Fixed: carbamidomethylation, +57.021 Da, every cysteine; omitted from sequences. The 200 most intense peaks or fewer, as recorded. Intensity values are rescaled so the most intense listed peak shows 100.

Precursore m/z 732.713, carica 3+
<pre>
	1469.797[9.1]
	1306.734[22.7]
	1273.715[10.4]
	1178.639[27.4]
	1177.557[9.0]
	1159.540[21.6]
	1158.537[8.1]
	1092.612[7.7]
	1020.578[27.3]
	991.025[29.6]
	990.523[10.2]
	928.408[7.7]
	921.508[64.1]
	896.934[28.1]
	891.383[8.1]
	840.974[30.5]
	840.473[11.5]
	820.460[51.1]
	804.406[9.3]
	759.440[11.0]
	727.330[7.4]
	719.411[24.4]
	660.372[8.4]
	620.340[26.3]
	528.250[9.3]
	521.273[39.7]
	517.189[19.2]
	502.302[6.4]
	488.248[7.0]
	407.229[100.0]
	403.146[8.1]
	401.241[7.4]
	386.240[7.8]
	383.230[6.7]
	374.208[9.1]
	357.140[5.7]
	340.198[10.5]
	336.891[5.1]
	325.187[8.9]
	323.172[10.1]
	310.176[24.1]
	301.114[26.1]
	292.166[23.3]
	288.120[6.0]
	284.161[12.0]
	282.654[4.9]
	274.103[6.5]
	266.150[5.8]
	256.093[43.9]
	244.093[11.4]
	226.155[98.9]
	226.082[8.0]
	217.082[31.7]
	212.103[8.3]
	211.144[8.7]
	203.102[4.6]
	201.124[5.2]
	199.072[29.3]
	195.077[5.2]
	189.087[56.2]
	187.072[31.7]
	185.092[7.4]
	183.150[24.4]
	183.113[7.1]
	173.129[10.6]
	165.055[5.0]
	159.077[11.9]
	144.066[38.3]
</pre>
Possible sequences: {"DTGENPIYKSAVTTVVNPKY": "near certain, 99%"}
Mods: none
Formula: C98H154N24O33
Explained intensity: 80%
Bond coverage: 15 of 19
Protein match: Integrin beta-1 (Itgb1, P09055)
Protein positions: 776-795
Protein's organism: Mus musculus
Measured neutral mass: 2195.117 Da
Order not fixed by the main ion series: D1-T2, P6-I7, S10-A11, K19-Y20
Interpreted peaks: 407.229 y3, 226.155 PK internal, 921.508 y8, 189.087 a2, 820.460 y7, 256.093 b3-H2O, 521.273 y4, 217.082 b2, 187.072 GE internal, 199.072 b2-H2O, 1178.639 y11, 1020.578 y9, 620.340 y5, 301.114 GEN internal, 719.411 y6, 183.150 PI-CO internal, 310.176 y2, 292.166 y2-H2O, 1306.734 y12, 1159.540 b11-NH3, 517.189 b5, 159.077 TG internal, 840.473 y15++, 244.093 EN internal, 173.129 VT-CO internal, 340.198 NPK internal, 990.523 y18++, 1469.797 y13, 374.208 PIY internal, 325.187 NPI internal, 211.144 PI internal, 660.372 PIYKSA internal, 212.103 NP internal, 403.146 b4, 1158.537 b11-H2O, 226.082 EN-H2O internal, 386.240 KSAV internal, 401.241 VTTV internal, 185.092 TT-H2O internal, 727.330 b7, 183.113 VT-H2O internal, 488.248 NPIY internal, 274.103 b3, 502.302 PIYK internal, 288.120 TGE internal, 201.124 VT internal, 203.102 TT internal

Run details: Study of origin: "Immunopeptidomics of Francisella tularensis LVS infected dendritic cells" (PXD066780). Protease: none. What were the spectra measured on? Q Exactive.